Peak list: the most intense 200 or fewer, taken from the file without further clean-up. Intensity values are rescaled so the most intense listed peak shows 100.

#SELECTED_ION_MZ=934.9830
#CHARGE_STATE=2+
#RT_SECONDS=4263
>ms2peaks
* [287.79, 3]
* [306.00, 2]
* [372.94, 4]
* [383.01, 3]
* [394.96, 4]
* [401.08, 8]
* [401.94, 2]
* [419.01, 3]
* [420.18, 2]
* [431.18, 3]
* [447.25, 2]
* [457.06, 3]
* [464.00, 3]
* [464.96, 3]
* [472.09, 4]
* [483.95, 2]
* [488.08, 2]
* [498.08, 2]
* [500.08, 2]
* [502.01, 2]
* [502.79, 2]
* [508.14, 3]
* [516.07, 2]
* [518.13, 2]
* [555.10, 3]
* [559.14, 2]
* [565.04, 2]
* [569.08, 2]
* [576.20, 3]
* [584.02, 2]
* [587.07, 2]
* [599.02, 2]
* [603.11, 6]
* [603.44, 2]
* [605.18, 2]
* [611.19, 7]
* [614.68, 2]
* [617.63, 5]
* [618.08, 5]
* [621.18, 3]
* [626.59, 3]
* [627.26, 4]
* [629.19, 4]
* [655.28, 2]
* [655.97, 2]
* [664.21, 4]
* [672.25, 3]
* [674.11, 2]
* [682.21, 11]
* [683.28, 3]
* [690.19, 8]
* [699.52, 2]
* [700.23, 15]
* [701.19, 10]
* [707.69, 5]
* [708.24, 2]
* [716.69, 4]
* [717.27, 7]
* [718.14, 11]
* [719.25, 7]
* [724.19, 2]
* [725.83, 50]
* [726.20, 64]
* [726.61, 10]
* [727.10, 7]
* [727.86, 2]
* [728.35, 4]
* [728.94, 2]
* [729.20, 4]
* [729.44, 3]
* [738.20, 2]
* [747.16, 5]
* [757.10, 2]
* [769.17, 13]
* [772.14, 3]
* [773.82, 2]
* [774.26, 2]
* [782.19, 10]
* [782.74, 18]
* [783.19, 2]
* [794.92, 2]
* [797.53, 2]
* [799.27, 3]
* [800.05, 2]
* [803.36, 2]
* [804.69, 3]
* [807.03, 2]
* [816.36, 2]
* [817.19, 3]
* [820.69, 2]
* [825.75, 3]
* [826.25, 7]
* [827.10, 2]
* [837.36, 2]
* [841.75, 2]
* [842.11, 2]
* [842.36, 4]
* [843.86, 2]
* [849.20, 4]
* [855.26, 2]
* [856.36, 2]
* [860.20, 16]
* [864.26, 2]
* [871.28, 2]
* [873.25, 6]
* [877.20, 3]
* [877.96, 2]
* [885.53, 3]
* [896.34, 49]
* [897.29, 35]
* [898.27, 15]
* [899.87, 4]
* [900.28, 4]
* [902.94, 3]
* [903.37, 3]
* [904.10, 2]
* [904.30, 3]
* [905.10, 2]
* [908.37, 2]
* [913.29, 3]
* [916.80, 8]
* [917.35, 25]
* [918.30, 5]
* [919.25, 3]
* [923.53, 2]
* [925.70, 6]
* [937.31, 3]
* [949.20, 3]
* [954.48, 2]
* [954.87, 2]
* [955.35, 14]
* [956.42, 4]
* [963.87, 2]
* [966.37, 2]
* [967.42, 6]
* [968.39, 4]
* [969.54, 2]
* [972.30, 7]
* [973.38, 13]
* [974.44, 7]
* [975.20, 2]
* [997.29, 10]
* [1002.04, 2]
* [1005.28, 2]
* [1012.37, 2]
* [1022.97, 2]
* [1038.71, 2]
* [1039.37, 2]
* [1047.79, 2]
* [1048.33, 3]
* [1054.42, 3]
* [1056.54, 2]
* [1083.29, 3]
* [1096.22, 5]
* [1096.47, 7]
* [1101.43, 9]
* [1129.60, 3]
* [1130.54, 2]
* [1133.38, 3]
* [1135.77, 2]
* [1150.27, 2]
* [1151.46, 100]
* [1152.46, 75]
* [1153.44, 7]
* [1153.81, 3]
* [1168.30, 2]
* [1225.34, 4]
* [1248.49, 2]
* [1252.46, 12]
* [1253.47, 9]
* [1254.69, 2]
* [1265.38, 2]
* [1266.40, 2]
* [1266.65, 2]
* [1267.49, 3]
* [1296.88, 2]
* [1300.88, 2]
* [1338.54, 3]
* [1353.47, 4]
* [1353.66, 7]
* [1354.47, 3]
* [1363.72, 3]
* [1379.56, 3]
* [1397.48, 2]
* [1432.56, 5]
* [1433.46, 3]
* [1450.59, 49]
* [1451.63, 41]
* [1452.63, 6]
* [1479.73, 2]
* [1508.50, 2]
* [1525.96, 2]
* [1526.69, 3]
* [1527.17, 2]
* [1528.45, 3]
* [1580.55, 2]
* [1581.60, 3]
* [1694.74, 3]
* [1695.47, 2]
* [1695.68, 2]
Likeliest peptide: FASLPTTPSAPPVMEPAR
Estimated probability: 0.99
Alternative assignments: nothing close
PTMs: none | Elemental formula: C84H133N21O25S | Error: +0.7 ppm | Intensity explained: 48% | Backbone bonds with an ion: 13 of 17 | Residues whose order the peaks leave open: F1-S3, P12-V13, P16-A17
Peak labels:
  472.09 y4
  603.11 y5
  799.27 y7
  896.34 y8
  967.42 y9
  1054.42 y10
  1151.46 y11
  1252.46 y12
  1353.66 y13
  1450.59 y14
  726.20 y14^2
  782.74 y15^2
  718.14 b7
  973.38 b10
  1266.65 b13
  1526.69 b15
  1694.74 b17
  1432.56 y14-H2O
  401.08 b4-H2O
  498.08 b5-H2O
  700.23 b7-H2O
  955.35 b10-H2O
  1379.56 b14-H2O
  401.94 b4-H2O M+1
  897.29 y8 M+1
  956.42 b10-H2O M+1
  968.39 y9 M+1
  974.44 b10 M+1
  1152.46 y11 M+1
  1253.47 y12 M+1
  1354.47 y13 M+1
  1433.46 y14-H2O M+1
  1451.63 y14 M+1

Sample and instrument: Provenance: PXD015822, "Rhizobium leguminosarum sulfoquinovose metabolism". In terms of species, the sample is from Rhizobium cf. leguminosarum. The sample: material: whole cell lysate; treatment: sulfoquinovose. Protease: trypsin. These are CID spectra acquired on LTQ Orbitrap Elite. Fragment masses are of low resolution, good to about 0.5 m/z.